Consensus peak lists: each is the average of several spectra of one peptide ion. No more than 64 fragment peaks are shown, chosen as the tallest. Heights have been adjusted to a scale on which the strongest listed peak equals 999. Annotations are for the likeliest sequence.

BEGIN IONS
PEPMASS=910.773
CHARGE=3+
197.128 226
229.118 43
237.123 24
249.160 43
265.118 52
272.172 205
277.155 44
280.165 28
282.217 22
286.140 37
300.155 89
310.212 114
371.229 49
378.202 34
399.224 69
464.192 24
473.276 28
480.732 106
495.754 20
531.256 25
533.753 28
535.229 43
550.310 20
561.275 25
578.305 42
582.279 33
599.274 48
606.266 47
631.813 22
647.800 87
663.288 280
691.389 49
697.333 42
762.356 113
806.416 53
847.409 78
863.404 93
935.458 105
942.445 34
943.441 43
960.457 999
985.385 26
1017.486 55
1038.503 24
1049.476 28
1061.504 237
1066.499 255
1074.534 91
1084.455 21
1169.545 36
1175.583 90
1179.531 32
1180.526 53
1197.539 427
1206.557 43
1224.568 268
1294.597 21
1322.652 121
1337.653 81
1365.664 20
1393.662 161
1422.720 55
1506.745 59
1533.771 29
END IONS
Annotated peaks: 464.192 = y3+ +C[Carbamidomethyl]ER, 535.229 = y4+ +A, 606.266 = y5+ +A, 663.288 = y6+ +G, 762.356 = y7+ +V, 863.404 = y8+ +T, 960.457 = y9+ +P, 480.732 = y9++, 1061.504 = y10+ +T, 531.256 = y10++, 1224.568 = y11+ +Y, 1337.653 = y12+ +I, 1533.771 = y14+ +PV, 578.305 = b5+, 691.389 = b6+ +L, 806.416 = b7+ +D, 935.458 = b8+ +E, 1066.499 = b9+ +M, 533.753 = b9++, 1197.539 = b10+ +M, 599.274 = b10++, 1294.597 = b11+ +P, 647.800 = b11++, 1393.662 = b12+ +V, 697.333 = b12++, 1506.745 = b13+ +I, 942.445 = y9-H2O+, 1206.557 = y11-H2O+, 561.275 = b5-NH3+, 1049.476 = b9-NH3+, 1179.531 = b10-H2O+, 550.310 = a5+, 1038.503 = a9+, 1169.545 = a10+, 1365.664 = prec++, 197.128 = int PV, 229.118 = int LD, 237.123 = int YT-CO, 249.160 = int IY-CO, 265.118 = int YT, 277.155 = int IY, 300.155 = int TPT, 310.212 = int PVI, 378.202 = int IYT, 399.224 = int TPTV, 473.276 = int PVIY
Likeliest peptide: LVNNHLDEMMPVIYTPTVGAAC[Carbamidomethyl]ER
P(correct): 0.99
Mods: carbamidomethylation on C22 | Monoisotopic mass: 2729.2975 Da | Intensity explained: 82% | Species: Escherichia coli | Residues the ladder does not order: L1-H5, C22-R24

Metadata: Species sampled: Escherichia coli. Fragmentation mode: HCD.